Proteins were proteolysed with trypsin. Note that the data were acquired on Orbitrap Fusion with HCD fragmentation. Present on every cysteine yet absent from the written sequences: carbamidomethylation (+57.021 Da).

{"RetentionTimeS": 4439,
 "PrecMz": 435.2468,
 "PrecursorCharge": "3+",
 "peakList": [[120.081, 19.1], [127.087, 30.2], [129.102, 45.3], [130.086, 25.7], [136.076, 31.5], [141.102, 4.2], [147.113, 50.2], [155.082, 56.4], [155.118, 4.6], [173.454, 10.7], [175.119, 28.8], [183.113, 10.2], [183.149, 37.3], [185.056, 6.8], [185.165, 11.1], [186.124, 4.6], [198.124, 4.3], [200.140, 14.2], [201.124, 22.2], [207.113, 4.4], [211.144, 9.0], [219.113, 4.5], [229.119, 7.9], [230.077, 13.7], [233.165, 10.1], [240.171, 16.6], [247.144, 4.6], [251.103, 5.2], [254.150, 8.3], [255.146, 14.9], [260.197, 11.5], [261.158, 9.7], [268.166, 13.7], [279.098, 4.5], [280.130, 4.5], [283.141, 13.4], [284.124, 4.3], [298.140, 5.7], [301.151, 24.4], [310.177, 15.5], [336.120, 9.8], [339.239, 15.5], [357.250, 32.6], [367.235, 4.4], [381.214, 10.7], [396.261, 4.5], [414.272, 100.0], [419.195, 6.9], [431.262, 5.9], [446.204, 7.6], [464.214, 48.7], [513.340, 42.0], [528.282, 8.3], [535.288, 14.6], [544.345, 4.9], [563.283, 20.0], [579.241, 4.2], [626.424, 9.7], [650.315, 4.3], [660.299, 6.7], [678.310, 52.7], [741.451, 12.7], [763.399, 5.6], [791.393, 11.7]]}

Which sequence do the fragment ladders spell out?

The precursor at m/z 435.2468 with charge 3+ has a neutral mass of 1302.719 Da.

y ladder from the C-terminus, baseline water + proton = 19.018:
y1 147.113: +128.095 = K
y2 260.197: +113.084 = L/I
y3 357.250: +97.053 = P
y4 414.272: +57.022 = G
y5 513.340: +99.068 = V
y6 626.424: +113.084 = L/I
y7 741.451: +115.027 = D
Mass difference, last y ion to MH+: 562.27 = a gap, left open

Start at 1.007 (a proton) and follow the b series from the N-terminus:
b2 186.124: +185.117 = possibly G + K (order not shown)
b3 301.151: +115.027 = D
b4 464.214: +163.063 = Y
b5 563.283: +99.069 = V
b6 678.310: +115.027 = D
b7 791.393: +113.083 = L/I

Partial sequence: [gap 185.117]DYVDLVGPLK. L = Leu or Ile.

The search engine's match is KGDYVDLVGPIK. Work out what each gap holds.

185.117 Da is KG, whose residues add up to 185.116.
Calculated mass 1302.718 Da; observed 1302.719 Da.

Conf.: near certain, 99%
Fragment ions: 127.087 internal GP-CO; 129.102 y1-H2O; 130.086 y1-NH3; 136.076 imm(Y); 147.113 y1; 155.082 internal GP; 183.149 internal PI-CO; 186.124 b2; 201.124 internal DL-CO; 211.144 internal PI; 229.119 internal DL; 251.103 internal DY-CO; 254.150 internal VGP; 260.197 y2; 268.166 internal GPI; 279.098 internal DY; 283.141 b3-H2O; 284.124 b3-NH3; 301.151 b3; 336.120 internal GDY; 339.239 y3-H2O; 357.250 y3; 367.235 internal LVGP; 396.261 y4-H2O; 414.272 y4; 446.204 b4-H2O; 464.214 b4; 513.340 y5; 535.288 a5; 563.283 b5; 626.424 y6; 650.315 a6; 660.299 b6-H2O; 678.310 b6; 741.451 y7; 763.399 a7; 791.393 b7